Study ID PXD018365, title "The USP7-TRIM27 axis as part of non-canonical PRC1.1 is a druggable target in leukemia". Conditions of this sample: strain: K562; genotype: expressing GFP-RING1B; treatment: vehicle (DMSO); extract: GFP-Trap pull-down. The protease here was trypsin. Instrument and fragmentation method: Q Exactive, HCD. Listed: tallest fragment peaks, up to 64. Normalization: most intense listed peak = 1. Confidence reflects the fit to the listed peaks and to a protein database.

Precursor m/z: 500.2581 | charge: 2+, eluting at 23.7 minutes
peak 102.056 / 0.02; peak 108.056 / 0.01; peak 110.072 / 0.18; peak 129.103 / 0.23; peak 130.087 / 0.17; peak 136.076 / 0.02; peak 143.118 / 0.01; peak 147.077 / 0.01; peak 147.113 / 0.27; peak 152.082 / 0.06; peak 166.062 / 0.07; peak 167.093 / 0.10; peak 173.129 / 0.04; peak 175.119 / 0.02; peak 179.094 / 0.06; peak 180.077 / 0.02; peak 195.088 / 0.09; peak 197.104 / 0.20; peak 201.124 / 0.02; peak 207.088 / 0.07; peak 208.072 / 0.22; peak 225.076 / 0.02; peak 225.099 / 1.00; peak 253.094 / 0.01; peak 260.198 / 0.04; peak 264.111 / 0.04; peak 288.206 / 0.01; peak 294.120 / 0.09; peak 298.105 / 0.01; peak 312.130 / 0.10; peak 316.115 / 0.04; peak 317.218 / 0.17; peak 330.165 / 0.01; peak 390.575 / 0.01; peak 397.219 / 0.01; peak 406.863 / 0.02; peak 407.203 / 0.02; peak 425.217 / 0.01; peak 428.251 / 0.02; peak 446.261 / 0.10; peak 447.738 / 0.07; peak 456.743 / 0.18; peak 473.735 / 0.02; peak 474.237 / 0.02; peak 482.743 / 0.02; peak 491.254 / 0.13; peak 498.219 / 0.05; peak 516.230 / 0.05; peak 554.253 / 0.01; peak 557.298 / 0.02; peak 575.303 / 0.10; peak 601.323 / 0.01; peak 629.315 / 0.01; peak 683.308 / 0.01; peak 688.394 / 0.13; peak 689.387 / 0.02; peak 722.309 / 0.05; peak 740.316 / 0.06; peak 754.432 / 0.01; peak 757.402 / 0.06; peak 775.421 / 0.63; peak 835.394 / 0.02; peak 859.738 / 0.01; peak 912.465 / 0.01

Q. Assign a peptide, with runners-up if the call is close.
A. SHSIEEGLK
Assignment confidence: secure, 99%
Lower-ranked matches: none close

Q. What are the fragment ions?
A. imm E (102.056), imm H (110.072), y1-H2O (129.103), y1-NH3 (130.087), y1 (147.113), int SI-CO (173.129), a2 (197.104), int SI (201.124), b2-H2O (207.088), b2 (225.099), y2 (260.198), b3-H2O (294.120), int EEG-H2O (298.105), b3 (312.130), int EEG (316.115), y3 (317.218), int SIE (330.165), a4 (397.219), b4-H2O (407.203), b4 (425.217), y4-H2O (428.251), y4 (446.261), y8-H2O^2 (447.738), y8^2 (456.743), parent-H2O^2 (491.254), b5 (554.253), y5-H2O (557.298), y5 (575.303), b6 (683.308), y6 (688.394), b7-H2O (722.309), b7 (740.316), y7-H2O (757.402), y7 (775.421), b8-H2O (835.394)